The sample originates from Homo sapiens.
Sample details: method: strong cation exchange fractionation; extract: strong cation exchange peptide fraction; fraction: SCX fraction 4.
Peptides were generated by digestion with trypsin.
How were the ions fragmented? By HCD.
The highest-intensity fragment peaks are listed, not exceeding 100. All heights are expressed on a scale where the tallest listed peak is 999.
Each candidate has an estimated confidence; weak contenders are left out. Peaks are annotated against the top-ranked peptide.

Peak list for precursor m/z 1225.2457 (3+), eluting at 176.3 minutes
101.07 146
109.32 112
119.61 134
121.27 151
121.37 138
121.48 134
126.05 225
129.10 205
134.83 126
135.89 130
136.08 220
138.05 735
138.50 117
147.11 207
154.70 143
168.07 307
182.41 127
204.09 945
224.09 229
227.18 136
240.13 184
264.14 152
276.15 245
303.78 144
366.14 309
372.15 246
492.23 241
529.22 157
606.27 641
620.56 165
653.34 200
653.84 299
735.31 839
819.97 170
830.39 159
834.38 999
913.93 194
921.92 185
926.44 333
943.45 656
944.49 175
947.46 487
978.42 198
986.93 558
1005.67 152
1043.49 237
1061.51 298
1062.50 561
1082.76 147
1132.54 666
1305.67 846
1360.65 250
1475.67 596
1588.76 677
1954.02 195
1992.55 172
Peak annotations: a1 (101.07), y1-H2O (129.10), y1 (147.11), internal II (227.18), b2-NH3 (240.13), y2 (276.15), internal EQN (372.15), y4 (492.23), y5 (606.27), y6 (735.31), b7 (830.39), y7 (834.38), b16++ (921.92), b8-NH3 (926.44), b8 (943.45), y8 (947.46), y9-H2O (1043.49), y9 (1061.51), y9 isotope (1062.50), y10 (1132.54), y12 (1360.65), y13 (1475.67), y14 (1588.76)
Sequence: QKQMGQEIGNELDEQNEIIDDLANLVENTDEK with an M+1 precursor (confidence 0.90)
Mods: none | Formula: C151H246N42O62S | Theoretical neutral mass: 3671.7108 Da | Matched intensity: 53% | Cleavages seen: 15 of 31 | Taxon: Homo sapiens | Neutral mass: 3672.715 Da (M+1 peak) | Order not fixed by the main ion series: Q1-E7, G9-N16, E17-I18, D21-L22, T29-D30